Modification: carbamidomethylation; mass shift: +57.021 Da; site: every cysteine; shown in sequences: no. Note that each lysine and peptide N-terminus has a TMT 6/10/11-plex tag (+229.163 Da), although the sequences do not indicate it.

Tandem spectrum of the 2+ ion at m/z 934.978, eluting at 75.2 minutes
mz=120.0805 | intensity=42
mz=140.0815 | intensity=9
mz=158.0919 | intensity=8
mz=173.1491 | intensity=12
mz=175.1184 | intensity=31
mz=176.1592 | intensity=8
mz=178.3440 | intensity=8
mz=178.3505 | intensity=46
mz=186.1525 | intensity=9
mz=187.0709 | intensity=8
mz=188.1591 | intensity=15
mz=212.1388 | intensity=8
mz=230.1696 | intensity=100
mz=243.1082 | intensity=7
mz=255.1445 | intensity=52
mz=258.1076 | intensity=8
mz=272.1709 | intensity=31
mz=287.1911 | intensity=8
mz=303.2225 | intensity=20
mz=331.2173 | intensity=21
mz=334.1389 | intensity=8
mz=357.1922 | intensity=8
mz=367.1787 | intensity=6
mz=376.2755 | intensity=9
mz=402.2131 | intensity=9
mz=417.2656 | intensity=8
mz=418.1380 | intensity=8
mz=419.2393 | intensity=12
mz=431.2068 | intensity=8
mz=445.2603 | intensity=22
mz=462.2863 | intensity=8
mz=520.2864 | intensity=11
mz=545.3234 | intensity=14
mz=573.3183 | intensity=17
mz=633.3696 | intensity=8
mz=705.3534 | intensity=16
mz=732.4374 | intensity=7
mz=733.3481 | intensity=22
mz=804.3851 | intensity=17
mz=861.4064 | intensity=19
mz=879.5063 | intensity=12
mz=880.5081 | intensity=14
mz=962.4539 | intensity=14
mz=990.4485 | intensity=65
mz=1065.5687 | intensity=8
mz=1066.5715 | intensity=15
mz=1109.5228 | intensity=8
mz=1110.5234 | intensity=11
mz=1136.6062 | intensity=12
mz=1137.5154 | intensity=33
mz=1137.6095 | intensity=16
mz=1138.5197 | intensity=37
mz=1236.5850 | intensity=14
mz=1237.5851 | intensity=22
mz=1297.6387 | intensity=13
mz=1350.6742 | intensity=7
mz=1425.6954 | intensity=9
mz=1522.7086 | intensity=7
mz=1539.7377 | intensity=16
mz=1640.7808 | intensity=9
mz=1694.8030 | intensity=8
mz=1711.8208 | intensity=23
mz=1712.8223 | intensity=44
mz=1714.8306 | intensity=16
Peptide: TNQCAGEFVITFPR, secure
Mods: only the fixed ones
Calculated mass: 1867.9454 Da
Share of listed intensity explained: 69%
Bonds covered: 13 of 13
Neutral mass: 1867.941 Da
Peak labels: {"120.0805": "immonium F", "158.0919": "y1-NH3", "175.1184": "y1", "187.0709": "int(GE)", "230.1696": "whole tag", "243.1082": "int(NQ)", "255.1445": "y2-NH3", "258.1076": "int(AGE)", "272.1709": "y2", "303.2225": "a1", "331.2173": "b1", "334.1389": "int(GEF)", "402.2131": "y3-NH3", "417.2656": "a2", "418.1380": "int(CAGE)", "419.2393": "y3", "445.2603": "b2", "520.2864": "y4", "545.3234": "a3", "573.3183": "b3", "633.3696": "y5", "705.3534": "a4", "732.4374": "y6", "733.3481": "b4", "804.3851": "b5", "861.4064": "b6", "879.5063": "y7", "962.4539": "a7", "990.4485": "b7", "1065.5687": "y9", "1109.5228": "a8", "1110.5234": "a8 isotope", "1136.6062": "y10", "1137.5154": "b8", "1137.6095": "y10 isotope", "1138.5197": "b8 isotope", "1236.5850": "b9", "1237.5851": "b9 isotope"}

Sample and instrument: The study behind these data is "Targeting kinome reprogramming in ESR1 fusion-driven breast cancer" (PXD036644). The study's record names Homo sapiens and Mus musculus. Enzyme used for proteolysis: trypsin. Mass spectrometer: LTQ Orbitrap. Fragmentation method: HCD.